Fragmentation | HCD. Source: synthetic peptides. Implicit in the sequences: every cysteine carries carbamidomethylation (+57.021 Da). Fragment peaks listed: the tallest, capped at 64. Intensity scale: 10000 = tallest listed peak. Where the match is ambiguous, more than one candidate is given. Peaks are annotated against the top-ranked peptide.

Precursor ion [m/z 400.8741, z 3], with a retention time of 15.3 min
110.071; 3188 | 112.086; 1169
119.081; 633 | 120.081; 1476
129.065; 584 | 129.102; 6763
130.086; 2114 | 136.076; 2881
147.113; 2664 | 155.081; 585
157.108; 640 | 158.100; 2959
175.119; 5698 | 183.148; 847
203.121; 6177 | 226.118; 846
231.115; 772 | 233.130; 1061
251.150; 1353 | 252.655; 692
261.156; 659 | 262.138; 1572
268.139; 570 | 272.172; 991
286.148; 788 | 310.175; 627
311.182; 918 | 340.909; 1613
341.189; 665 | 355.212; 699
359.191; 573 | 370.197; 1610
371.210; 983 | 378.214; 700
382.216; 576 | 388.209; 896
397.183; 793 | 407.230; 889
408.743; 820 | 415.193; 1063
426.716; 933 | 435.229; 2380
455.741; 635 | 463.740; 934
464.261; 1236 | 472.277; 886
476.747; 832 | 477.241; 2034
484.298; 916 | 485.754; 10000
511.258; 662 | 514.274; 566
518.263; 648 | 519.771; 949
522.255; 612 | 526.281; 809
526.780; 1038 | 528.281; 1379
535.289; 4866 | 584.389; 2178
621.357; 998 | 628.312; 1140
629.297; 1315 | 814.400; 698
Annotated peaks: y1 +R at 175.12 | y6^2 at 355.21 | y7^2 +C at 435.23 | y8^2 +T at 485.75 | y9^2 +V at 535.29 | b2 +MV at 231.12 | y1-H2O at 157.11 | y3-NH3 at 371.21 | y4-NH3 at 484.30 | y5-NH3 at 621.36 | y5-NH3^2 at 311.18 | y7-NH3^2 at 426.72 | y8-H2O^2 at 476.75 | y8-NH3^2 at 477.24 | y9-H2O^2 at 526.28 | y9-NH3^2 at 526.78 | a2 at 203.12 | int HL at 251.15 | immonium H at 110.07 | immonium R-NH3 at 112.09
Best hit: MVTCAHLGRR
Conf.: confident
Chemical formula: C48H85N19O13S2
Theoretical neutral mass: 1199.6016 Da
Share of listed intensity explained: 47%
Cleavages seen: 5 of 9
Neutral mass: 1199.600 Da
Residues the ladder does not order: A5-R9